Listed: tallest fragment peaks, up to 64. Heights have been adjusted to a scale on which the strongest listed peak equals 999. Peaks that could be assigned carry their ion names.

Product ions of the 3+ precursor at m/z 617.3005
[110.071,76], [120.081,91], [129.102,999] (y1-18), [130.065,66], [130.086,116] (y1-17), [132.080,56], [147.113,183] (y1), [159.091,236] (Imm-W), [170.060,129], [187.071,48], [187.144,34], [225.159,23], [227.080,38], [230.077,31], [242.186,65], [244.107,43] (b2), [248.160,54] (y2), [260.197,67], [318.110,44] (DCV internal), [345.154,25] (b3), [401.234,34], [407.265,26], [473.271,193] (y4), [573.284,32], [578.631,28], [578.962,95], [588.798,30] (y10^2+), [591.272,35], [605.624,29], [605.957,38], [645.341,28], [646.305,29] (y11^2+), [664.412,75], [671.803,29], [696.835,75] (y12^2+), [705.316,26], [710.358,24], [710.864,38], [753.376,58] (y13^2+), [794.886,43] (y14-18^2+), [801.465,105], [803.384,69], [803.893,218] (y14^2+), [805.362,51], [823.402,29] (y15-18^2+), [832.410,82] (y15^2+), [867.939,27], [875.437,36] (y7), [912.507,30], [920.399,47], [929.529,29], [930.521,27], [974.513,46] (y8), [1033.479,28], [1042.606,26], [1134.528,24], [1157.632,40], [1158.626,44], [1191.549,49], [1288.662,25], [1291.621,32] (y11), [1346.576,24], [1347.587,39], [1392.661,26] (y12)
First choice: WGTLTDCVVMRDPQTK
Chance of being right: 99%
Also possible: none
PTMs: none; Chemical formula: C79H128N22O25S2; Error: -3.5 ppm; Intensity explained: 57%; Order not shown by the fragments: C7-V8, M10-D12, P13-Q14

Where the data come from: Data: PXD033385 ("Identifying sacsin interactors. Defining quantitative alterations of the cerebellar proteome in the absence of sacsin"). Species listed for the study: Homo sapiens and Mus musculus. The sample: strain: C57BL/6; material: cerebellum; genotype: wild type; extract: whole tissue lysate (8 M urea); method: Orbitrap Exploris 480. The protease here was trypsin. The data were collected using HCD fragmentation.